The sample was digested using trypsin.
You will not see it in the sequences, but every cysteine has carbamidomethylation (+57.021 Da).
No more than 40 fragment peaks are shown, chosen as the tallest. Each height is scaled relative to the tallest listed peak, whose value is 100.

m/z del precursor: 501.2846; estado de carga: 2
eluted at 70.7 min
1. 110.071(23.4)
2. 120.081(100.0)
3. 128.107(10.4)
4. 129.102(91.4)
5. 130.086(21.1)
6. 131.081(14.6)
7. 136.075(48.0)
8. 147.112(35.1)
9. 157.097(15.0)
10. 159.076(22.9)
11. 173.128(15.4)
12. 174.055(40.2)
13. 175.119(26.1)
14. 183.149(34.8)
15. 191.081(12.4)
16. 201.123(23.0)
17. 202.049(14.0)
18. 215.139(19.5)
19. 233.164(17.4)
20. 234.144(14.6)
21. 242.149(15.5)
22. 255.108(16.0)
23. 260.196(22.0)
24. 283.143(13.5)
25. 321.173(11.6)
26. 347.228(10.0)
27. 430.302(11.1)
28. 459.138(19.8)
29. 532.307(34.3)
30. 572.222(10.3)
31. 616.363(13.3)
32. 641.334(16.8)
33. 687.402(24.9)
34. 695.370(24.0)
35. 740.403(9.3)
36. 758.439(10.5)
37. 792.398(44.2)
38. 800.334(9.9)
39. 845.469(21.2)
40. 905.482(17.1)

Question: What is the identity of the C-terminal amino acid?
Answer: The residue is lysine (K).

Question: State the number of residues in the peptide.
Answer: 11 residues.

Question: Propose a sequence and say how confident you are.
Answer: GVSAAADGIIK
Match confidence: 99%

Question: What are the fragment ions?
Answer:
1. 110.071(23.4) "none"
2. 120.081(100.0) "none"
3. 128.107(10.4) "none"
4. 129.102(91.4) "a2"
5. 130.086(21.1) "y1-17"
6. 131.081(14.6) "none"
7. 136.075(48.0) "none"
8. 147.112(35.1) "y1"
9. 157.097(15.0) "b2"
10. 159.076(22.9) "none"
11. 173.128(15.4) "none"
12. 174.055(40.2) "none"
13. 175.119(26.1) "none"
14. 183.149(34.8) "none"
15. 191.081(12.4) "none"
16. 201.123(23.0) "none"
17. 202.049(14.0) "none"
18. 215.139(19.5) "none"
19. 233.164(17.4) "none"
20. 234.144(14.6) "none"
21. 242.149(15.5) "none"
22. 255.108(16.0) "none"
23. 260.196(22.0) "y2"
24. 283.143(13.5) "none"
25. 321.173(11.6) "none"
26. 347.228(10.0) "none"
27. 430.302(11.1) "y4"
28. 459.138(19.8) "none"
29. 532.307(34.3) "none"
30. 572.222(10.3) "none"
31. 616.363(13.3) "y6"
32. 641.334(16.8) "none"
33. 687.402(24.9) "y7"
34. 695.370(24.0) "none"
35. 740.403(9.3) "none"
36. 758.439(10.5) "y8"
37. 792.398(44.2) "none"
38. 800.334(9.9) "none"
39. 845.469(21.2) "y9"
40. 905.482(17.1) "none"